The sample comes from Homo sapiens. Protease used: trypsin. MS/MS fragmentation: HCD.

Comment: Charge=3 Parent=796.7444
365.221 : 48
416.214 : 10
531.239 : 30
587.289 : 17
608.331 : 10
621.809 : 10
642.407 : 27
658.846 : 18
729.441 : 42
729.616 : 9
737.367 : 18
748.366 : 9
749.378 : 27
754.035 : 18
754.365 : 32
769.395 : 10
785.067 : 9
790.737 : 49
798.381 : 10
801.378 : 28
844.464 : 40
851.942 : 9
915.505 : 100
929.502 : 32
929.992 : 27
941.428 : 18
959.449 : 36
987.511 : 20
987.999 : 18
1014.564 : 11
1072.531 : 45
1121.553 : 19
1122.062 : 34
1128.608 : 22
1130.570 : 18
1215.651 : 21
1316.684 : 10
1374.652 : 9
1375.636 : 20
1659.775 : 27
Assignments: [(642.407, "y5"), (729.441, "y6 +S"), (365.221, "y6++"), (844.464, "y7 +D"), (915.505, "y8 +A"), (1014.564, "y9 +V"), (1128.608, "y10 +N"), (1215.651, "y11 +S"), (608.331, "y11++"), (1316.684, "y12 +T"), (658.846, "y12++"), (851.942, "y16++"), (929.992, "y18++ +GV"), (1130.570, "y22++"), (416.214, "b4"), (587.289, "b6 +NG"), (801.378, "b8 +VN(deam)"), (959.449, "b10 +GT"), (1072.531, "b11 +L"), (1374.652, "b14 +TSN"), (737.367, "b15++ +V"), (1659.775, "b17 +AD"), (1121.553, "b22++"), (1122.062, "y22-NH3++"), (941.428, "b10-H2O"), (621.809, "b13-H2O++"), (790.737, "p-H2O+++")]
Candidate sequences:
* KGTENGVN(deam)GTLTSNVADSPRNKK	0.75
* KGTEN(deam)GVNGTLTSNVADSPRNKK	0.25
Protein's organism: Homo sapiens